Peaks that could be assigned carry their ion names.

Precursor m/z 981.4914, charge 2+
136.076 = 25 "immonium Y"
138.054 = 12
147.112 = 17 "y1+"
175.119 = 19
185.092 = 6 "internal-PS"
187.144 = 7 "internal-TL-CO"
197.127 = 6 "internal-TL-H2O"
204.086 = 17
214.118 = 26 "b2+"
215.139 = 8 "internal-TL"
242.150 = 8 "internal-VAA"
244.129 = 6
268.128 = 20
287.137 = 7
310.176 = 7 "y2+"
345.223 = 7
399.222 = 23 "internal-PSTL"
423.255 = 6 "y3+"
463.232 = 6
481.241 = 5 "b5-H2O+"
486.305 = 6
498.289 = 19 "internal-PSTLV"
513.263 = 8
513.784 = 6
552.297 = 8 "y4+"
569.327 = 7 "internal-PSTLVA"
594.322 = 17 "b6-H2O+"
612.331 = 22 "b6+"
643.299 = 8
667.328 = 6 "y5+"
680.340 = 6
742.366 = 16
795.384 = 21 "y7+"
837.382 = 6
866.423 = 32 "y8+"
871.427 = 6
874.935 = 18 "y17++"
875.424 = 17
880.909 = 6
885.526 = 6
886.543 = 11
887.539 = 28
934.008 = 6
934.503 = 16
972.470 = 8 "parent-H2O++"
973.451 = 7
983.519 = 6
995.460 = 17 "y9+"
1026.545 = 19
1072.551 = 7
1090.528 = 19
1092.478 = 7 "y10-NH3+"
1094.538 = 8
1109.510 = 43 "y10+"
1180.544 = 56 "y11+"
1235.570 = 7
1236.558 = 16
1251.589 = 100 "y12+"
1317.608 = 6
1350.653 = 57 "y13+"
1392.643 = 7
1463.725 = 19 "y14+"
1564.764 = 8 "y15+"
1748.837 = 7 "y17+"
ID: VNPSTLVAANEAGADEIYK, secure
PTMs: none | Calculated mass: 1960.9742 Da | Explained intensity: 64% | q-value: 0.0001 | Precursor neutral mass: 1960.968 Da

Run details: Cleavage enzyme: trypsin.